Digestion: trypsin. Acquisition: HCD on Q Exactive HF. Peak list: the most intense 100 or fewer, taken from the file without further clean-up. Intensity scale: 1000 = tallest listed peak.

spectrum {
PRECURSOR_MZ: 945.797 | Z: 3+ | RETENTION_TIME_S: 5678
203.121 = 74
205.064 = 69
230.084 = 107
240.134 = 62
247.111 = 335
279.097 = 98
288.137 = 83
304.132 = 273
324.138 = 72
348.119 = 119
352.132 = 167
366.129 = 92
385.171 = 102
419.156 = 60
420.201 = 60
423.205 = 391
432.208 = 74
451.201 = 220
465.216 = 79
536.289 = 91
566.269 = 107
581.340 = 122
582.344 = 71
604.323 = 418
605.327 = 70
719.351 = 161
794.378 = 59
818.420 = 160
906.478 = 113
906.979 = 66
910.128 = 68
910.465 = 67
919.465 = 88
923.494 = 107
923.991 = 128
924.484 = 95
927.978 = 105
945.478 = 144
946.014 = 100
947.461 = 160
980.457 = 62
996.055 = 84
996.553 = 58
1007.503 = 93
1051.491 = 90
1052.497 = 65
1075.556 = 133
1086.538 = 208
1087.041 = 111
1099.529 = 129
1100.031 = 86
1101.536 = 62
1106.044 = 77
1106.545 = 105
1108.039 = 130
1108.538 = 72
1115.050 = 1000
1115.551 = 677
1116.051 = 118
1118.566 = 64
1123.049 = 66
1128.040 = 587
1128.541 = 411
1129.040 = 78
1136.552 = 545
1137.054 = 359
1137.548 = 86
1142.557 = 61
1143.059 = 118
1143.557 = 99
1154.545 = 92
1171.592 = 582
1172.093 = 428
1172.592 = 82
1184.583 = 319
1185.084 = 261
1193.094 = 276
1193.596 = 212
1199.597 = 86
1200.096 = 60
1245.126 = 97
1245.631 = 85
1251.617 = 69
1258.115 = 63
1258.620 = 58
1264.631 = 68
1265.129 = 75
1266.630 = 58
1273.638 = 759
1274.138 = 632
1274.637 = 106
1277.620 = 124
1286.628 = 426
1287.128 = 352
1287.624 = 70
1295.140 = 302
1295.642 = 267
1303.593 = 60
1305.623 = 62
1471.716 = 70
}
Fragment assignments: 420.201 [y3+], 604.323 [y5+], 719.351 [y6+], 818.420 [y7+], 947.461 [y8+], 1118.566 [y9+], 927.978 [y16++], 1108.039 [y20++], 1136.552 [y21++], 1193.094 [y22++], 1266.630 [y23++], 1295.140 [y24++], 247.111 [b2+], 304.132 [b3+], 451.201 [b4+], 1305.623 [b13+], 1101.536 [y9-NH3+], 1303.593 [y11-NH3+], 919.465 [y16-NH3++], 1099.529 [y20-NH3++], 1128.040 [y21-NH3++], 1184.583 [y22-NH3++], 1258.115 [y23-NH3++], 1286.628 [y24-NH3++], 240.134 [b3-CH4SO+], 1199.597 [b23-H2O++], 423.205 [a4+], 205.064 [int. M(+15.99)G], 352.132 [int. M(+15.99)GF], 465.216 [int. M(+15.99)GFI], 605.327 [y5+ M+1], 1100.031 [y20-NH3++ M+1], 1108.538 [y20++ M+1], 1128.541 [y21-NH3++ M+1], 1129.040 [y21-NH3++ M+2], 1137.054 [y21++ M+1], 1137.548 [y21++ M+2], 1185.084 [y22-NH3++ M+1], 1193.596 [y22++ M+1], 1200.096 [b23-H2O++ M+1], 1258.620 [y23-NH3++ M+1], 1287.128 [y24-NH3++ M+1], 1287.624 [y24-NH3++ M+2], 1295.642 [y24++ M+1]
ID: VM(+15.99)GFIGGTSDRPAPISDK(+43.01)EVDAIMNR, 40%